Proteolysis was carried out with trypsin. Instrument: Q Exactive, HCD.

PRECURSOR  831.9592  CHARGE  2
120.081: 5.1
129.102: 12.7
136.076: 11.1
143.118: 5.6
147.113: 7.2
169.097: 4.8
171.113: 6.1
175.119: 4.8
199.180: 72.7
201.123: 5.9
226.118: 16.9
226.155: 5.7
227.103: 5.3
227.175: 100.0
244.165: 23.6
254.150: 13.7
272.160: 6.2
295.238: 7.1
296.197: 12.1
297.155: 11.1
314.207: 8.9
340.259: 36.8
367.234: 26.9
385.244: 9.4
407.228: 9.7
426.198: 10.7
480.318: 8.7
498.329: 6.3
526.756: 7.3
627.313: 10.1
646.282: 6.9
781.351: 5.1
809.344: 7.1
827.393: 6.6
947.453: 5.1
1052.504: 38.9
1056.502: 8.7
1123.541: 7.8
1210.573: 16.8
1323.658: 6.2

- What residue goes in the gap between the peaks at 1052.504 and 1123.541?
  The match is alanine (A): gap 71.037, residue mass 71.037.

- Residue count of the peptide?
  15 amino acid residues.

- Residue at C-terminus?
  Lysine (K)

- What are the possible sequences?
    LILLSAPQAEGYYPK (confidence 0.99)

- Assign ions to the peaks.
  - 129.10: y1-H2O
- 136.08: imm(Y)
- 147.11: y1
- 169.10: internal AP
- 199.18: a2
- 201.12: internal LS
- 226.12: internal PQ
- 226.16: y2-H2O
- 227.18: b2
- 244.17: y2
- 254.15: internal LSA-H2O
- 272.16: internal LSA
- 296.20: internal LLS-H2O
- 297.16: internal APQ
- 314.21: internal LLS
- 340.26: b3
- 385.24: internal LLSA
- 407.23: y3
- 426.20: internal PQAE
- 526.76: y9++
- 627.31: y5
- 646.28: internal PQAEGY
- 827.39: y7
- 1052.50: y9
- 1123.54: y10
- 1210.57: y11
- 1323.66: y12